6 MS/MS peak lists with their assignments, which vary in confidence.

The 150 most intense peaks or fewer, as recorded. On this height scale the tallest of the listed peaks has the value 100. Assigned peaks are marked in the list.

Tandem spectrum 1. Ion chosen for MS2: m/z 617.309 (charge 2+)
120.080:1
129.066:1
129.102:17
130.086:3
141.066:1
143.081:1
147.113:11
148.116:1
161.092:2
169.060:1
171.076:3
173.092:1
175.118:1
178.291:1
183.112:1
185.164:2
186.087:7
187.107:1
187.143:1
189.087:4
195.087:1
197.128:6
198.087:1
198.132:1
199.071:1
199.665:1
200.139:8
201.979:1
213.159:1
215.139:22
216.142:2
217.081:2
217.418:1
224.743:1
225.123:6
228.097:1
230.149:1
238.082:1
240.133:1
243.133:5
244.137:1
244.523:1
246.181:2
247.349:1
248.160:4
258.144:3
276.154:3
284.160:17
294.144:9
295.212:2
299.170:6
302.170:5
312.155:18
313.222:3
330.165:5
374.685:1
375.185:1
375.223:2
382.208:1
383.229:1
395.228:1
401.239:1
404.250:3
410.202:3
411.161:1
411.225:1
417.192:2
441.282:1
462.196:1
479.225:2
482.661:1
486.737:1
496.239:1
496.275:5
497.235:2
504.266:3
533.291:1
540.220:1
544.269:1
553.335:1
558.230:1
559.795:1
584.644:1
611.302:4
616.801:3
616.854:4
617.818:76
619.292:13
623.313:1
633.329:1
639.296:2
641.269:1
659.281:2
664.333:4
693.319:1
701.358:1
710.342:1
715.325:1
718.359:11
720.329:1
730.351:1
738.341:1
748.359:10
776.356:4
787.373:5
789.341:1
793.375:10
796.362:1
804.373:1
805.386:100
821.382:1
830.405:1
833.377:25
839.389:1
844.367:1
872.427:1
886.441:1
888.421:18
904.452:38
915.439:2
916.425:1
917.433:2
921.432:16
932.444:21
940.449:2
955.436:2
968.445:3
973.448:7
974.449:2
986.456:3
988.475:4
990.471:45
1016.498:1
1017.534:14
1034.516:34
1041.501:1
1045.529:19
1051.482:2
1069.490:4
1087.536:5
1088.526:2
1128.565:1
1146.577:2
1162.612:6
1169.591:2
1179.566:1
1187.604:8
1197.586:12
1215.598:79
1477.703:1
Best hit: no confident match
Neutral mass: 1232.603 Da

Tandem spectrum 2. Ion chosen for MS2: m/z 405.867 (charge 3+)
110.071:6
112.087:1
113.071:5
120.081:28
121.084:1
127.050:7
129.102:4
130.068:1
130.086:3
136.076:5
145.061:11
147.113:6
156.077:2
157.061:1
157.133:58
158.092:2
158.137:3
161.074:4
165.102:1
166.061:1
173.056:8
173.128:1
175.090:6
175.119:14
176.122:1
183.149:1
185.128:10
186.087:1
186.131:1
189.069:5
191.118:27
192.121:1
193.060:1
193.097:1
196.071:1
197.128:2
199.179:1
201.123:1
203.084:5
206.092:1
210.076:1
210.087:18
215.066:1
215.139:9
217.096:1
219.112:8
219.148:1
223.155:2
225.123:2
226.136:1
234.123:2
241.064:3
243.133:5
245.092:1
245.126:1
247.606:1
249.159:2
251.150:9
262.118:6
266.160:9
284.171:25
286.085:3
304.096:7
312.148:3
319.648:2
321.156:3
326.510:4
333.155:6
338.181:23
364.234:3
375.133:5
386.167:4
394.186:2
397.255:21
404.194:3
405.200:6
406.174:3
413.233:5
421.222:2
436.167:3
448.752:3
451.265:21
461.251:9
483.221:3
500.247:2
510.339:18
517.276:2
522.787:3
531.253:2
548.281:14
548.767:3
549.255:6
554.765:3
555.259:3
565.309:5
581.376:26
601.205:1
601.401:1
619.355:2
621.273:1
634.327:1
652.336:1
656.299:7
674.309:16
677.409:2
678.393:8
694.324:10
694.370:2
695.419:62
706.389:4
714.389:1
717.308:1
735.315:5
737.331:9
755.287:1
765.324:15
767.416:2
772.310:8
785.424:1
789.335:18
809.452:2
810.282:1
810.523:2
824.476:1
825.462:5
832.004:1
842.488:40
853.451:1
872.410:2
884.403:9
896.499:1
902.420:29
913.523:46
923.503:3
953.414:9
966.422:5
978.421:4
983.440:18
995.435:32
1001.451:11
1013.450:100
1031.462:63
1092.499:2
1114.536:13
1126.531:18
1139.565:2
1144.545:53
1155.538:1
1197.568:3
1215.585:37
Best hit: not identified
Neutral mass: 1214.579 Da

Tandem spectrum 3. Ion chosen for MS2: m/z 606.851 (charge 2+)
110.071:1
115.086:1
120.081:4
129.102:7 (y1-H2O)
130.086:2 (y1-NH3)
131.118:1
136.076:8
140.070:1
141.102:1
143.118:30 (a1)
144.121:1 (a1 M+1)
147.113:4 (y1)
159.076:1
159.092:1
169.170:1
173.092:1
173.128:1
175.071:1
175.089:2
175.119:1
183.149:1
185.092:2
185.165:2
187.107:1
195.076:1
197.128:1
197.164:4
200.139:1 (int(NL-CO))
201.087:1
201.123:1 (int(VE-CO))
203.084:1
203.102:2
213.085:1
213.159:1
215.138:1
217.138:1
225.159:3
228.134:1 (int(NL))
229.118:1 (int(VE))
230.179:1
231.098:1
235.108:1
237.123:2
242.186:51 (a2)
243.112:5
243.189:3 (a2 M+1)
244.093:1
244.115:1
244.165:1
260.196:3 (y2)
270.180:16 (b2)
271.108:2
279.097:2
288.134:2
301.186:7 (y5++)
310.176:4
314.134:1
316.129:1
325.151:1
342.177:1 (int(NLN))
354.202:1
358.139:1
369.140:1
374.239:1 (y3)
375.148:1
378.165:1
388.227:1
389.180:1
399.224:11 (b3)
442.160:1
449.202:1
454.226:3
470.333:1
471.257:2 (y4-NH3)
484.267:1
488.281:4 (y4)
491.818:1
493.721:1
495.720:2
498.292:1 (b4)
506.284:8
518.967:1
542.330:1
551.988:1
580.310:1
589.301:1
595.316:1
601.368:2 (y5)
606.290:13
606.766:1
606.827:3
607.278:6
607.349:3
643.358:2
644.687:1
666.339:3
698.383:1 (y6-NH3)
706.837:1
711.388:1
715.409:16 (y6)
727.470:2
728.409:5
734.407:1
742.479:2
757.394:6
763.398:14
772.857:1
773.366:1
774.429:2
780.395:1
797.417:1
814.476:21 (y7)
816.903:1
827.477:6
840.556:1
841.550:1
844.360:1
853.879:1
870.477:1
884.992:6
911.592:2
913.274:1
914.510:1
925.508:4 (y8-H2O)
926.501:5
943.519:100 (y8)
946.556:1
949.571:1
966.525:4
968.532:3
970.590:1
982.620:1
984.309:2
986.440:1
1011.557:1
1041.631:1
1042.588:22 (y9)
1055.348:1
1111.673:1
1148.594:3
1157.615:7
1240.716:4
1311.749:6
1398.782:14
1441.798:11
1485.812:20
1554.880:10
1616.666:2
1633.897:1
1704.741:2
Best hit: (cam)-LVEVNLNNIK
ID confidence: likely
Competing matches: n/a
Neutral mass: 1211.687 Da

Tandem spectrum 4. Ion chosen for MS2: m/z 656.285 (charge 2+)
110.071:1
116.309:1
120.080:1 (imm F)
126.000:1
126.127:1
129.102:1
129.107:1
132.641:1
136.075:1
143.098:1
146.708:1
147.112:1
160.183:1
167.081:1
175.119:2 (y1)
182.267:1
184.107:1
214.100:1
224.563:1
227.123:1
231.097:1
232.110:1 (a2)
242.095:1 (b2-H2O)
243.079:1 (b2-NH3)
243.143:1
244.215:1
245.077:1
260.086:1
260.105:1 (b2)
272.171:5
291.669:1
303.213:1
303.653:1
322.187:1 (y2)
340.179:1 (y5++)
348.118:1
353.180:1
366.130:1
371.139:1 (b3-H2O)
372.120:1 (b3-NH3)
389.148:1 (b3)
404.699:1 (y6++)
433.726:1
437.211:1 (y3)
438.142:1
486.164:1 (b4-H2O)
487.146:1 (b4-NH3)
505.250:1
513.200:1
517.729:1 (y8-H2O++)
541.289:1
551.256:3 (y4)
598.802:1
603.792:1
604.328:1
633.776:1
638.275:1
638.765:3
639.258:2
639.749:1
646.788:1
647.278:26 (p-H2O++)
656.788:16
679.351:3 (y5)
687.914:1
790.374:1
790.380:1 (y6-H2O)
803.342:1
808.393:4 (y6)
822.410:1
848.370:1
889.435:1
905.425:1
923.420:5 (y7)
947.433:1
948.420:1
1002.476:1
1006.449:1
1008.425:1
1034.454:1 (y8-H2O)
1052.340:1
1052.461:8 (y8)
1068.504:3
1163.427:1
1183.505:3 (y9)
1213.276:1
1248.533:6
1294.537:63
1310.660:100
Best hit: QMEDEKNS(fo)FR
ID confidence: very likely
Competing matches: n/a
Theoretical neutral mass: 1310.5561 Da
Protein's organism: Mus musculus
Neutral mass: 1310.555 Da

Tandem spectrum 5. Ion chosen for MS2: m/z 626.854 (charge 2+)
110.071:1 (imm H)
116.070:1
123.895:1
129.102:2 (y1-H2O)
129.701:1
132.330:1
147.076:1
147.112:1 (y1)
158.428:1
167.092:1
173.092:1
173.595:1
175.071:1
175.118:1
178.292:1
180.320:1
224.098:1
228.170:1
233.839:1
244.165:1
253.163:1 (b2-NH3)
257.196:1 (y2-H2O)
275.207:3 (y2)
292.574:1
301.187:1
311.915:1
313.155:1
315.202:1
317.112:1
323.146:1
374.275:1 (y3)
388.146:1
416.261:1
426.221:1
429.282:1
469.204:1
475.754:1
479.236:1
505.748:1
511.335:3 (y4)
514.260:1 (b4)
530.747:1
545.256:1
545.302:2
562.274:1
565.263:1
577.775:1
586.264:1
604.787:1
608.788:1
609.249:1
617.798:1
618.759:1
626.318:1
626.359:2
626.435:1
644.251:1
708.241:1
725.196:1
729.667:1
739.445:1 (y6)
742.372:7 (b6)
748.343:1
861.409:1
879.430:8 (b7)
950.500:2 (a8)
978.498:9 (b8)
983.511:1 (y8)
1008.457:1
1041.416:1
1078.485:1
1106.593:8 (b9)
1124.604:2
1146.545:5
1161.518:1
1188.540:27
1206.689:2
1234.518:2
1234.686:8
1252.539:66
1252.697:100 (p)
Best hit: LRS(fo)EIDHVKK
ID confidence: long shot
Competing matches: (fo)-LRSEIDHVKK (long shot)
Neutral mass: 1251.693 Da

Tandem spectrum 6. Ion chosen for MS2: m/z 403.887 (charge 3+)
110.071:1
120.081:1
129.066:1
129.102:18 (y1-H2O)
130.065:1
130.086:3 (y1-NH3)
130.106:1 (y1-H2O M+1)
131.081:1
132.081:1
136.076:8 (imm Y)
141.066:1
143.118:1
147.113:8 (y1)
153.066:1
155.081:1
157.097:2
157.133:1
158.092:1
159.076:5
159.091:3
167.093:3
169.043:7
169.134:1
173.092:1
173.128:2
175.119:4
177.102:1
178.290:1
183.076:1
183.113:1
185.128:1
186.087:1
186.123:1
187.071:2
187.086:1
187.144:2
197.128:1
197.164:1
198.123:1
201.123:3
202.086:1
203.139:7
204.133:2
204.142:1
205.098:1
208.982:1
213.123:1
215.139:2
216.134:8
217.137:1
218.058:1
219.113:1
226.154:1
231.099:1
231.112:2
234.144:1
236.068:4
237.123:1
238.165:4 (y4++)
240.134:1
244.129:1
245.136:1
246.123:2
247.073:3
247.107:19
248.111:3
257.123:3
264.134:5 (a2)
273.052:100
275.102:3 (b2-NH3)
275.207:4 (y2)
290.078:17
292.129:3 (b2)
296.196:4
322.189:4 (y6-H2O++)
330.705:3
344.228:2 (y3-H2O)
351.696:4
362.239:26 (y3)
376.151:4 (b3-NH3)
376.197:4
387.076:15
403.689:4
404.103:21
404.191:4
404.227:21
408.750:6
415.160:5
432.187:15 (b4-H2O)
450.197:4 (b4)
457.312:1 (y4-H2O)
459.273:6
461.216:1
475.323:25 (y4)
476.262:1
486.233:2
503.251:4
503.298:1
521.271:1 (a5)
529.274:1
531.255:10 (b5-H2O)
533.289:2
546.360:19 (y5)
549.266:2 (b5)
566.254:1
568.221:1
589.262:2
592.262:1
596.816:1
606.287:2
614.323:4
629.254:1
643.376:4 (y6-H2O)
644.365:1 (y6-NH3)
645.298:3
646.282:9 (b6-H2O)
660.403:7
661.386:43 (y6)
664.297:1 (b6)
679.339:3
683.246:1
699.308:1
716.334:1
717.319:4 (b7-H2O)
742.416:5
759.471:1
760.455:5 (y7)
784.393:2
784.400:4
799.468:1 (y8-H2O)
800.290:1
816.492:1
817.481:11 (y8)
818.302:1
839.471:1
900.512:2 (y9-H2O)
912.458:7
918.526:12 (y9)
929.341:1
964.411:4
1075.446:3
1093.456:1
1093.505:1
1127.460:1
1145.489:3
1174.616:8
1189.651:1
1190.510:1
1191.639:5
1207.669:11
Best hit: QYTGVN(deam)AISKK
ID confidence: near certain
Competing matches: n/a
Theoretical neutral mass: 1208.6401 Da
Protein's organism: Mus musculus
Neutral mass: 1208.639 Da

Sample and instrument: Derived from Mus musculus. The study identifies proteins interacting with the coinhibitory receptor PD-1 in primary mouse CD4+ effector T cells by affinity purification of endogenously Twin-Strep-tagged PD-1 followed by mass spectrometry. Cells from PD-1-OST knock-in mice and from wild-type control mice were left unstimulated or treated with pervanadate for 2, 5 or 15 min, in three independent biological replicates. Short-term expanded CD4+ T cells were lysed in n-dodecyl-β-maltoside buffer. Affinity purification was on Strep-Tactin beads with D-biotin elution, then tryptic digestion. Analysis was on an Orbitrap Fusion Lumos using DDA HCD for the spectral library and SWATH-MS for quantification. The proteins were cleaved with trypsin. Run on Orbitrap Fusion Lumos. The software merged each recognised isotope cluster into one peak at charge 1.